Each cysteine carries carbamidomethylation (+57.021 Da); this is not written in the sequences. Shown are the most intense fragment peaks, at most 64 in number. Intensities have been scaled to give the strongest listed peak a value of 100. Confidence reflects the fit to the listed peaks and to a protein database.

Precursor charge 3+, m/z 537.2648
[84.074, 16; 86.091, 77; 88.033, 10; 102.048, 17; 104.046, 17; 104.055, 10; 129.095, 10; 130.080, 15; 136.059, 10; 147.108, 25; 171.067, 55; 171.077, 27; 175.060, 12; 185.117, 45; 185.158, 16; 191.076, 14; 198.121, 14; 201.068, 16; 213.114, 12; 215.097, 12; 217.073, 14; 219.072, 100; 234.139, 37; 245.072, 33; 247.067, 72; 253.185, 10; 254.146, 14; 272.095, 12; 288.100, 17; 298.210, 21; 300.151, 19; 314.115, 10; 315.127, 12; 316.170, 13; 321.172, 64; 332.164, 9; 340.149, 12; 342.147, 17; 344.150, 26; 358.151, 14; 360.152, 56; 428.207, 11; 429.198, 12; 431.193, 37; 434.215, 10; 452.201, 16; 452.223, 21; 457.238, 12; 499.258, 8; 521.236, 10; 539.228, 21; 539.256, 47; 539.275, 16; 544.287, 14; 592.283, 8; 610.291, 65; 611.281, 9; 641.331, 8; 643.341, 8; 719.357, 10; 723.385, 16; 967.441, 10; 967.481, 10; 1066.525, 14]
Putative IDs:
1. DMLALVDELASMSSK: 99%
PTMs: none
Molecular formula: C67H116N16O25S2
Theoretical neutral mass: 1608.7739 Da
Mass error: -0.8 ppm
Cleavages seen: 9 of 14
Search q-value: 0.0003
Precursor neutral mass: 1608.773 Da
Identified fragments: y3 = 321.172; y4 = 452.223; y5 = 539.256; y6 = 610.291; y7 = 723.385; y9 = 967.441; y10 = 1066.525; b3 = 360.152; b4 = 431.193; b5 = 544.287; b6 = 643.341; y4-H2O = 434.215; y5-H2O = 521.236; y6-H2O = 592.283; b3-H2O = 342.147; a3 = 332.164; internal MLA = 316.170; internal VDE = 344.150; internal DELA = 429.198; M immonium = 104.055

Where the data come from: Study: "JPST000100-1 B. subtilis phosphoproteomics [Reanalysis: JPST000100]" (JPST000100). Sample organism: Bacillus subtilis. Experimental condition: extract: phosphopeptide enrichment. Proteins were digested with trypsin. MS used: TripleTOF 5600.